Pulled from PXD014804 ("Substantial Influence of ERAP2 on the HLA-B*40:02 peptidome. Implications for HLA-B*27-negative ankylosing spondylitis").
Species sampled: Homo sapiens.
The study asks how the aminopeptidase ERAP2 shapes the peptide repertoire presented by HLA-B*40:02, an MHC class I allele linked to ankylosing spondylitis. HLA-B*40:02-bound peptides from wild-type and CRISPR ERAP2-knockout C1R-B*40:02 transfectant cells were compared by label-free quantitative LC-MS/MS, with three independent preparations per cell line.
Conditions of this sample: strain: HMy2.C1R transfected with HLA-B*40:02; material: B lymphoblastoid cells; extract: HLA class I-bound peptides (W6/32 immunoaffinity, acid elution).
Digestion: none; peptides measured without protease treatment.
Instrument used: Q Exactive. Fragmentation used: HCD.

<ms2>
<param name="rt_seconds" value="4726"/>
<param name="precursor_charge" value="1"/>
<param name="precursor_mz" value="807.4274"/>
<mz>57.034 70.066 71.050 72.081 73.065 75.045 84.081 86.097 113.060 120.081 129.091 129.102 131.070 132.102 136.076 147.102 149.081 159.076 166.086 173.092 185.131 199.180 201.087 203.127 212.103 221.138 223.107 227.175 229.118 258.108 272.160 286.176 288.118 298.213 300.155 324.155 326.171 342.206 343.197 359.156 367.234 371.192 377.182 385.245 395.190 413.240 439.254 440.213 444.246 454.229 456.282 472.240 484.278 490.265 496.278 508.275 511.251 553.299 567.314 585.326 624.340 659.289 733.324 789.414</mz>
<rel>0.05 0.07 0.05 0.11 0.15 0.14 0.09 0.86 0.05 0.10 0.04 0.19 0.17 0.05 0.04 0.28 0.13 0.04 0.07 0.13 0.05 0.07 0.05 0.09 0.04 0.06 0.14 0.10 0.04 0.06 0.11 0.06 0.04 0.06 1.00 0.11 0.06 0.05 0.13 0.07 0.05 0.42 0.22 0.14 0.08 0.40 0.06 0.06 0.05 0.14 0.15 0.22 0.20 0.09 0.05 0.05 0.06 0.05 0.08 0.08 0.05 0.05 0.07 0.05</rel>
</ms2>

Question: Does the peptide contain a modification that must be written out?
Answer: No, none.

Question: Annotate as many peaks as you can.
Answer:
y1 166.086
y2 223.107
y3 324.155
y4 395.190
y5 508.275
b3 300.155
b4 413.240
b5 484.278
b6 585.326
y4-H2O 377.182
y5-H2O 490.265
b6-H2O 567.314
b7-H2O 624.340
a2 159.076
a3 272.160
a4 385.245
a5 456.282
prec-H2O 789.414
AT internal 173.092
II-CO internal 199.180
II internal 227.175
DI internal 229.118
IAT internal 286.176
IIA internal 298.213
IATG internal 343.197
L/I immonium 86.097
F immonium 120.081

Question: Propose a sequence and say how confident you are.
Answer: ADIIATGF
Est. probability: 95%

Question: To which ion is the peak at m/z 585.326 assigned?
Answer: The signal at m/z 585.326 is annotated b6: the first 6 residues (ADIIAT), charge 1+.

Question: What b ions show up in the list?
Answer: b3, b4, b5 and b6.

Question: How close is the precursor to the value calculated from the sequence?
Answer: The calculated m/z is 807.4247, so the error is +3.3 ppm.

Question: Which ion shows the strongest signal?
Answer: m/z 300.155: b3, the first 3 residues (ADI), charge 1+.